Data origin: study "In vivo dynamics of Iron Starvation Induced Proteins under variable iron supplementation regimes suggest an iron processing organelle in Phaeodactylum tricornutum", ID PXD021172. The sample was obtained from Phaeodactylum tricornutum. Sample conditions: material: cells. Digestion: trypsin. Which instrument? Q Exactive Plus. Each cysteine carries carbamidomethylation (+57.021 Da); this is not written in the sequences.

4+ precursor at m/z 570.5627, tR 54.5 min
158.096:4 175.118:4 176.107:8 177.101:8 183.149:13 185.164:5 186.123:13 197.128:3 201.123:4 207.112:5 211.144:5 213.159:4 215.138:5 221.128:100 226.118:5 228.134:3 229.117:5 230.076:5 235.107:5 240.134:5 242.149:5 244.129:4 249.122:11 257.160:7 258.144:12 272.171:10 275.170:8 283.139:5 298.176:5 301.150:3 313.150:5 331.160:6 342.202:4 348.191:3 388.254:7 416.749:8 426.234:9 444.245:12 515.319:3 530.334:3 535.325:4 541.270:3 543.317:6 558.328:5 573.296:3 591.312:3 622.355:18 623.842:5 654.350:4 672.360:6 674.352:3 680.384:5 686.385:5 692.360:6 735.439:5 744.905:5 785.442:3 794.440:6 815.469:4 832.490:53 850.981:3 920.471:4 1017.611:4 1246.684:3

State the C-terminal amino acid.
Residue: lysine (K).

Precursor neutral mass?
2278.222 Da = 4 × (m/z − 1.00728).

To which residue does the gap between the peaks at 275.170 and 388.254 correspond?
Peak-to-peak difference 113.084; matches leucine or isoleucine (L/I), residue mass 113.084.

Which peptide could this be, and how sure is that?
TFSDKLVELNDGKPISFLQK [99%]

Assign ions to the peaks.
{"183.149": "internal PI-CO", "185.164": "internal LV-CO", "186.123": "internal GK", "201.123": "internal IS", "207.112": "internal FS-CO", "211.144": "internal PI", "213.159": "internal LV", "221.128": "a2", "228.134": "internal LN", "229.117": "internal VE", "230.076": "internal ND", "235.107": "internal FS", "242.149": "internal LQ", "244.129": "internal DK", "249.122": "b2", "257.160": "y2-H2O", "258.144": "y2-NH3", "275.170": "y2", "298.176": "internal PIS", "301.150": "internal DGK", "313.150": "internal SDK-H2O", "331.160": "internal SDK", "342.202": "internal LVE", "348.191": "internal ISF", "388.254": "y3", "416.749": "y7++", "444.245": "internal SDKL", "535.325": "y4", "558.328": "internal PISFL", "622.355": "y5", "623.842": "y11++", "674.352": "b6-H2O", "680.384": "y12++", "686.385": "internal PISFLQ", "692.360": "b6", "735.439": "y6", "744.905": "y13++", "794.440": "y14++", "815.469": "y7-NH3", "832.490": "y7", "850.981": "y15++", "920.471": "b8", "1017.611": "y9", "1246.684": "y11"}

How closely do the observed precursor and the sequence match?
Using the theoretical m/z of 570.5625, one obtains an error of +0.3 ppm.

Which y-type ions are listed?
y2, y3, y4, y5, y6, y7, y9, y11, y12, y13, y14 and y15.

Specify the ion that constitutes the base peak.
That peak, m/z 221.128, is a2: the first 2 residues (TF), charge 1+, minus CO.

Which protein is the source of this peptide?
Uncharacterized protein (PTTT1_LOCUS37178, A0A8J9X4U8), residues 97 to 116.